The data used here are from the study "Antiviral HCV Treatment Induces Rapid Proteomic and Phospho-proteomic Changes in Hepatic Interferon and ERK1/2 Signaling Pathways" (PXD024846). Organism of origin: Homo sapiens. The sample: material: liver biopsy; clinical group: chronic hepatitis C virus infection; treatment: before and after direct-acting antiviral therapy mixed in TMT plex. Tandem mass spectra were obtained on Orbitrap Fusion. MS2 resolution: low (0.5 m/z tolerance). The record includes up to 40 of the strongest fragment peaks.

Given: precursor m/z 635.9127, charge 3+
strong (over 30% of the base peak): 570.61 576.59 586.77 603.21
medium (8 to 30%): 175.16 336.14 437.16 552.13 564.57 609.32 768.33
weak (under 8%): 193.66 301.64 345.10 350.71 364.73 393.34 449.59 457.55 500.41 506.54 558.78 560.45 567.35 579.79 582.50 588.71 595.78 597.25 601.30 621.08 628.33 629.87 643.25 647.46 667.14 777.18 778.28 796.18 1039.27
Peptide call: [TMT6plex]-RFS[Phospho]S[Phospho]GGEEDDFDR
Confidence: very strong
Elemental formula: C70[13C]4H111N20[15N]O34P2
Mass error: -1.0 ppm
Share of listed intensity explained: 25%
Bonds covered: 8 of 12
Source protein: Actin-binding LIM protein 3 (ABLIM3, O94929)
Species: Homo sapiens
Observed mass: 1904.716 Da
Order not shown by the fragments: F2-S3, G5-E7, F11-D12
Ions assigned: 175.16 y1, 437.16 y3, 552.13 y4, 667.14 y5, 796.18 y6, 1039.27 y9, 193.66 b1^2, 350.71 b3^2, 301.64 b3-H3PO4^2, 506.54 b7-H3PO4^2, 603.21 prec-H3PO4^3